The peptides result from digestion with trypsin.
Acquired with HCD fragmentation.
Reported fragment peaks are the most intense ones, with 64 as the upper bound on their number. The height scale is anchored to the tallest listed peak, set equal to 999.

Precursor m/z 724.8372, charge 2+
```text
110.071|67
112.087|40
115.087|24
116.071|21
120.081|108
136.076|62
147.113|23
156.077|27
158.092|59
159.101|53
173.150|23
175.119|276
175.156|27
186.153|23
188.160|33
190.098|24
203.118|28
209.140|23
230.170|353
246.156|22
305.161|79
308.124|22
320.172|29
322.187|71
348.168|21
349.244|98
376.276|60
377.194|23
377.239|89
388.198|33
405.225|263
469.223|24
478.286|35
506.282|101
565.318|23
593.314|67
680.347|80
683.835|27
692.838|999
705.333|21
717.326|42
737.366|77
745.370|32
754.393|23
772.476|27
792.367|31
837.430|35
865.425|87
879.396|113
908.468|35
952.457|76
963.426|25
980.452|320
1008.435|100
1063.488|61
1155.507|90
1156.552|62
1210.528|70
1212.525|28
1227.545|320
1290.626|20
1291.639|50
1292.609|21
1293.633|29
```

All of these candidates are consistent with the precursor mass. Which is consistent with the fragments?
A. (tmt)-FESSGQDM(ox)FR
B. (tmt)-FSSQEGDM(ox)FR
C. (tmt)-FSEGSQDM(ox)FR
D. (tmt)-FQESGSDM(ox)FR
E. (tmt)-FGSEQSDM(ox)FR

A; (tmt)-FESSGQDM(ox)FR.

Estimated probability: 99%
What each peak is: 175.119: y1, 322.187: y2, 469.223: y3, 377.239: b1, 506.282: b2, 593.314: b3, 680.347: b4, 737.366: b5, 865.425: b6, 980.452: b7, 158.092: y1-NH3, 305.161: y2-NH3, 405.225: y3-CH4SO, 705.333: y6-CH4SO, 792.367: y7-CH4SO, 879.396: y8-CH4SO, 1008.435: y9-CH4SO, 963.426: b7-NH3, 1063.488: b8-CH4SO, 349.244: a1, 478.286: a2, 565.318: a3, 837.430: a6, 952.457: a7, 692.838: prec-CH4SO²⁺, 112.087: immonium R-NH3, 120.081: immonium F, 230.170: tag ion